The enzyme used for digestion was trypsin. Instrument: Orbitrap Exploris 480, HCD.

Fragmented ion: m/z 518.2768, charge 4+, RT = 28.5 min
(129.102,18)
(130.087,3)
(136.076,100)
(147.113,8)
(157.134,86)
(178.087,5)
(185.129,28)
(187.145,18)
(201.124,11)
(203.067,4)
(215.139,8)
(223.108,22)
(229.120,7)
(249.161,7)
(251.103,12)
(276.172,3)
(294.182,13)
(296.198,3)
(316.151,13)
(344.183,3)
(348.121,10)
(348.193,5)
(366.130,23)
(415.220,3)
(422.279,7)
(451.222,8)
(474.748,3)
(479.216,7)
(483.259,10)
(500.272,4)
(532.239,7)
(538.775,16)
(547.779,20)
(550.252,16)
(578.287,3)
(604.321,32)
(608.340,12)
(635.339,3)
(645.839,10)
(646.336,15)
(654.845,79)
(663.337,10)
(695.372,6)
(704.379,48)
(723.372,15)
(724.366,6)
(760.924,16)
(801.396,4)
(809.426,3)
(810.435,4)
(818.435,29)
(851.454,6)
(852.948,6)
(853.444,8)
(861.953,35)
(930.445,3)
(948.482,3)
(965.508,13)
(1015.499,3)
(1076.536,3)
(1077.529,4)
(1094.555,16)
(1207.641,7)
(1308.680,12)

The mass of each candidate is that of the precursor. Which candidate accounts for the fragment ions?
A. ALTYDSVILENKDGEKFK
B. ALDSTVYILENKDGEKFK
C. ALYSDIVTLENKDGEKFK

C - ALYSDIVTLENKDGEKFK. The number of matched b and y ions is 13 for A, 13 for B and 21 for C.

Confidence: 99%
Matched peaks:
* 129.102 = y1-H2O
* 130.087 = y1-NH3
* 136.076 = imm(Y)
* 147.113 = y1
* 157.134 = a2
* 185.129 = b2
* 187.145 = internal TL-CO
* 201.124 = internal VT
* 203.067 = internal SD
* 215.139 = internal TL
* 223.108 = internal YS-CO
* 229.120 = internal DI
* 251.103 = internal YS
* 276.172 = y2-H2O
* 294.182 = y2
* 316.151 = internal SDI
* 344.183 = internal TLE
* 348.121 = internal YSD-H2O
* 348.193 = b3
* 366.130 = internal YSD
* 415.220 = internal SDIV
* 422.279 = y3
* 474.748 = y8-NH3++
* 479.216 = internal LYSD
* 483.259 = y8++
* 532.239 = b5-H2O
* 538.775 = y9-H2O++
* 547.779 = y9++
* 550.252 = b5
* 604.321 = y10++
* 608.340 = y5
* 635.339 = a6
* 645.839 = y11-H2O++
* 646.336 = y11-NH3++
* 654.845 = y11++
* 663.337 = b6
* 695.372 = y12-H2O++
* 704.379 = y12++
* 723.372 = y6
* 760.924 = y13++
* 809.426 = y14-H2O++
* 818.435 = y14++
* 852.948 = y15-H2O++
* 853.444 = y15-NH3++
* 861.953 = y15++
* 948.482 = y8-NH3
* 965.508 = y8
* 1076.536 = y9-H2O
* 1077.529 = y9-NH3
* 1094.555 = y9
* 1207.641 = y10
* 1308.680 = y11